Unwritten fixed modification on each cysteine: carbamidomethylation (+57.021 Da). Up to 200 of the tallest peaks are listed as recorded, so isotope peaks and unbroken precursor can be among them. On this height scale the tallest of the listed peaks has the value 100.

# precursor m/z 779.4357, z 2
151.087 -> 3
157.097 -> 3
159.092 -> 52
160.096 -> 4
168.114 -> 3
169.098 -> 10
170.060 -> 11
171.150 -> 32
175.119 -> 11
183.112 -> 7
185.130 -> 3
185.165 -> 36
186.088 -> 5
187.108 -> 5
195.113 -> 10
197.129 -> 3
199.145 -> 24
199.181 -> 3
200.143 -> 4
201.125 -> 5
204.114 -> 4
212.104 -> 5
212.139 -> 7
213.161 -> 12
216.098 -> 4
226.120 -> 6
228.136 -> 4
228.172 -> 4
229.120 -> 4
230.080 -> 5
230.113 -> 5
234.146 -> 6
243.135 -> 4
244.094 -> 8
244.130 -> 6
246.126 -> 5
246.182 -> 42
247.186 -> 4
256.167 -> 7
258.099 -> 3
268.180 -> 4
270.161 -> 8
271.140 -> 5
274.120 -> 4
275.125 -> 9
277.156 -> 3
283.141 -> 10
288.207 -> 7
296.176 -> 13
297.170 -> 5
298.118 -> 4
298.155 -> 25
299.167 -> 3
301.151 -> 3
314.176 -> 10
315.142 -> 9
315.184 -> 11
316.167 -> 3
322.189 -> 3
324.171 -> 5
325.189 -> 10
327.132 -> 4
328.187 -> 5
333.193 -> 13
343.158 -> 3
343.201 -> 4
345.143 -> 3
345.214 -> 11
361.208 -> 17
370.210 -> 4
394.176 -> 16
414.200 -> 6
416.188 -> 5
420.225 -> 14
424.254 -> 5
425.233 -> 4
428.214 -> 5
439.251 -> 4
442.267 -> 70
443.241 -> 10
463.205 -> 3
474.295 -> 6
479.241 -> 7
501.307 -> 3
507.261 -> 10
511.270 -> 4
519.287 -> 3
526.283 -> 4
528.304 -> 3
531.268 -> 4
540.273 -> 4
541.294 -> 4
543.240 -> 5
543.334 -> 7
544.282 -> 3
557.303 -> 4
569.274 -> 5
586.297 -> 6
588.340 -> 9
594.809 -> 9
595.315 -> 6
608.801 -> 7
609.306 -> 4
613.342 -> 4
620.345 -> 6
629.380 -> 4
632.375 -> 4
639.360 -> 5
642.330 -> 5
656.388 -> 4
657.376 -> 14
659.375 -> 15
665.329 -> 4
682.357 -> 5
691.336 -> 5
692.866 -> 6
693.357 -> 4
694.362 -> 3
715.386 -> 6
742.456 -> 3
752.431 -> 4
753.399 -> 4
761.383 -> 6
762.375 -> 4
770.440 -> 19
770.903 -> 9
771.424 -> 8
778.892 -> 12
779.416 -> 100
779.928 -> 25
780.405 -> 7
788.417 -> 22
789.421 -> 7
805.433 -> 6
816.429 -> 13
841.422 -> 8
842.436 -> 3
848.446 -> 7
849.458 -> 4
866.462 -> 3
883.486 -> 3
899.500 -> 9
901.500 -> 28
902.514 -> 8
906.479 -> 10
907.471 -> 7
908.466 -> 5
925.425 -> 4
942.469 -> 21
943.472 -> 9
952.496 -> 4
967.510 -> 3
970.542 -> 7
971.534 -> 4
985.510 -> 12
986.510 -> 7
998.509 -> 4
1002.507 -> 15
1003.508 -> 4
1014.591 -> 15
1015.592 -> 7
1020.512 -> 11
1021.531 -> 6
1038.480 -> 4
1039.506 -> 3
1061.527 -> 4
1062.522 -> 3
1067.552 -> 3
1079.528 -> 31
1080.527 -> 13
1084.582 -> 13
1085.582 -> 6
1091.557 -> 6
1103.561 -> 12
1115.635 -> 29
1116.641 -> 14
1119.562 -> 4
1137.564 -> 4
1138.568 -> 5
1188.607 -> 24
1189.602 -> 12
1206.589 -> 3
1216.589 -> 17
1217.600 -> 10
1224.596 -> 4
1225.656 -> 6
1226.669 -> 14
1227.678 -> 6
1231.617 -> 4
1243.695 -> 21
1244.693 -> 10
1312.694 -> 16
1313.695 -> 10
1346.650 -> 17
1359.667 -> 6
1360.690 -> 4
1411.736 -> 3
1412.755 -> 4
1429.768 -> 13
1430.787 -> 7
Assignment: KWQTLIEANIDVK 99%
Modifications: none
Calculated mass: 1556.8562 Da
Intensity explained: 30%
Backbone bonds with an ion: 11 of 12
Protein: Small ribosomal subunit protein eS1 (Q64FN2)
Precursor neutral mass: 1556.857 Da
Order taken from the database: V12-K13
Peaks accounted for: 159.09 imm. W, 160.10 imm. W isotope, 228.17 y2-18, 246.18 y2, 247.19 y2 isotope, 297.17 b2-18, 298.16 b2-17, 315.18 b2, 328.19 int IDV, 343.20 y3-18, 361.21 y3, 414.20 int ANID, 425.23 b3-18, 428.21 int IEAN, 443.24 b3, 474.30 y4, 526.28 b4-18, 544.28 b4, 588.34 y5, 613.34 y11-18^2, 629.38 a5, 639.36 b5-18, 657.38 b5, 659.38 y6, 715.39 y12^2, 770.44 parent-18^2, 788.42 y7, 789.42 y7 isotope, 883.49 y8-18, 899.50 b7, 901.50 y8, 970.54 b8, 1014.59 y9, 1015.59 y9 isotope, 1067.55 b9-17, 1084.58 b9, 1085.58 b9 isotope, 1115.64 y10, 1116.64 y10 isotope, 1226.67 y11-17, 1227.68 y11-17 isotope, 1243.70 y11, 1244.69 y11 isotope, 1312.69 b11, 1313.70 b11 isotope, 1412.76 y12-17, 1429.77 y12

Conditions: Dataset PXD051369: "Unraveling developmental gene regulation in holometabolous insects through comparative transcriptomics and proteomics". The analysed material came from Bombyx mori. Conditions of this sample: material: whole animal; time: egg, freshly laid (white); stage: egg. Cleavage enzyme: trypsin. Spectra were recorded on Orbitrap Exploris 480 using HCD fragmentation.